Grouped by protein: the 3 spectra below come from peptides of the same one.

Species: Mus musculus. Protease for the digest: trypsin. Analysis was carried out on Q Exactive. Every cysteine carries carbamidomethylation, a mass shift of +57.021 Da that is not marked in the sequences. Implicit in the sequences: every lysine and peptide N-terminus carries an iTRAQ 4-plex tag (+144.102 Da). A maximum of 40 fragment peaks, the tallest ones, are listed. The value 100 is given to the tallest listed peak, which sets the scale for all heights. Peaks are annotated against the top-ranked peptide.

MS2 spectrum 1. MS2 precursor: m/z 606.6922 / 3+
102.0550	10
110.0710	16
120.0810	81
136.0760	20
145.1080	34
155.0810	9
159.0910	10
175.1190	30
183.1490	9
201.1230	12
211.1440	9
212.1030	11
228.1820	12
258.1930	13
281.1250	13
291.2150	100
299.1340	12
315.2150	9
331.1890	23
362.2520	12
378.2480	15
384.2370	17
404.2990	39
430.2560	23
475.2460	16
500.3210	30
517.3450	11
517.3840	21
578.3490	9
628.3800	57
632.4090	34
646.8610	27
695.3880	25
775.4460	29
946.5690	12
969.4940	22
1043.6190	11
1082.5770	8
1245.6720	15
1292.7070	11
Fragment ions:
y1 +K: 291.2150
y2 +L: 404.2990
y3 +L: 517.3840
y4 +D: 632.4090
y8: 946.5690
y9 +P: 1043.6190
b1 +I: 258.1930
b3 +LE: 500.3210
b4 +Q: 628.3800
b5 +F: 775.4460
int PG: 155.0810
int SI: 201.1230
int PGG: 212.1030
int PGGS: 299.1340
imm E: 102.0550
imm F: 120.0810
tag ion: 145.1080
Best hit: ILEQFPGGSIDLLK (firm, 99%)

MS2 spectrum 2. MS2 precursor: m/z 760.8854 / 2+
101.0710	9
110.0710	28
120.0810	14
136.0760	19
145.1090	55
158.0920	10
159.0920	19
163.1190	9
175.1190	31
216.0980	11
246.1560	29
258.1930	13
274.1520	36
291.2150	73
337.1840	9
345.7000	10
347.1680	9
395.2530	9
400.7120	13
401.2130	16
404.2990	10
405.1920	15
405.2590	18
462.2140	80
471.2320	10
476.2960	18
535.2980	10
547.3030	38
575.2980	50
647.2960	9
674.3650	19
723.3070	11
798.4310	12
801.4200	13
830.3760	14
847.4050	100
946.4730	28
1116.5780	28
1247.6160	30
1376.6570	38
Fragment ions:
y1 +R: 175.1190
y8: 847.4050
y9 +V: 946.4730
y11 +GI: 1116.5780
y12 +M: 1247.6160
b1 +E: 274.1520
b2 +M: 405.1920
b3 +G: 462.2140
b4 +I: 575.2980
b5 +V: 674.3650
y1-NH3: 158.0920
y8-NH3: 830.3760
a1: 246.1560
a4: 547.3030
int GGT: 216.0980
imm W: 159.0920
tag ion: 145.1090
Best hit: EMGIVPSWGGTSR (firm, 99%)

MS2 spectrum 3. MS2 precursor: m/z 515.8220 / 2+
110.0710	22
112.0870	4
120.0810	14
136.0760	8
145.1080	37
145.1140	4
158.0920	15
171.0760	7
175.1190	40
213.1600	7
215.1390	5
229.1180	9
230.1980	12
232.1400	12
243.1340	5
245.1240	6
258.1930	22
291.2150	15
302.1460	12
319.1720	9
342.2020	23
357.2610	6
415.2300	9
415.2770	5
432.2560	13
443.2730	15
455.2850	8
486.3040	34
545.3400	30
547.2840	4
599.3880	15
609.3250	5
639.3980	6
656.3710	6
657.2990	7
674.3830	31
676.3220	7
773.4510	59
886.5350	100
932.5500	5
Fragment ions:
y1 +R: 175.1190
y3 +GS: 319.1720
y4 +I: 432.2560
y5 +I: 545.3400
y6 +E: 674.3830
y7 +V: 773.4510
b1 +L: 258.1930
b2 +V: 357.2610
b3 +E: 486.3040
b4 +I: 599.3880
y1-NH3: 158.0920
y2-NH3: 245.1240
y3-NH3: 302.1460
y4-NH3: 415.2300
y6-H2O: 656.3710
a1: 230.1980
int EI-CO: 215.1390
int VE: 229.1180
int EI: 243.1340
int VEI: 342.2020
int VEII: 455.2850
imm R-NH3: 112.0870
tag ion: 145.1080
Best hit: LVEIIGSR (firm, 99%)

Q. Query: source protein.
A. Ethylmalonyl-CoA decarboxylase (Echdc1, Q9D9V3).

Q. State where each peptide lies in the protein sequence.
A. ILEQFPGGSIDLLK (61-74), EMGIVPSWGGTSR (201-213), LVEIIGSR (214-221).

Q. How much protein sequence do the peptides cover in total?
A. Coverage = 35/322 residues = 11%.